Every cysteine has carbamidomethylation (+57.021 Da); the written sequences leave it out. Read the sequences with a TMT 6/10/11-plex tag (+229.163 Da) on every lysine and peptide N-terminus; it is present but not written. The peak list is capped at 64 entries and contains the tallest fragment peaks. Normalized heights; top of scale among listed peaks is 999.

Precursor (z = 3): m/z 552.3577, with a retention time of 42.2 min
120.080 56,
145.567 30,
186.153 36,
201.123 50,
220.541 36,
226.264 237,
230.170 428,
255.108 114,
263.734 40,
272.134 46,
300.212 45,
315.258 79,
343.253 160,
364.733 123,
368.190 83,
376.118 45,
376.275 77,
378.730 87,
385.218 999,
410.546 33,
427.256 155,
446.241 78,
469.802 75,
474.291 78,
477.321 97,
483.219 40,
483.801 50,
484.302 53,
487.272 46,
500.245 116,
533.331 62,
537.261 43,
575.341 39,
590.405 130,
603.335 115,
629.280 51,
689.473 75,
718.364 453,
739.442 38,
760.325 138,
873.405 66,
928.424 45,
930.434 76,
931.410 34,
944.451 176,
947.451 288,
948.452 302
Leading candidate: RLQEPIVLTK, probability 90%
Modified residues: only the fixed ones; Molecular formula: C70[13C]8H137N17[15N]2O19; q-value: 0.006; Protein match: Rho GTPase-activating protein 12 (ARHGAP12, Q8IWW6); Position in protein: 410-419; Organism: Homo sapiens; Measured neutral mass: 1654.051 Da; Order not shown by the fragments: R1-E4
Labelled peaks: 230.17 is tag ion | 376.28 is y1+ | 378.73 is b4++ | 427.26 is b5++ | 477.32 is y2+ | 483.80 is b6++ | 484.30 is b6++ isotope | 533.33 is b7++ | 590.41 is y3+ | 689.47 is y4+

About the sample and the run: Material from Homo sapiens was analysed. Experimental condition: strain: SaOS-2; material: osteosarcoma cells; tmt mix: MST4 overexpression and empty vector control, three replicates each. The protease here was trypsin. Fragment spectra were generated by HCD and measured on Orbitrap Fusion.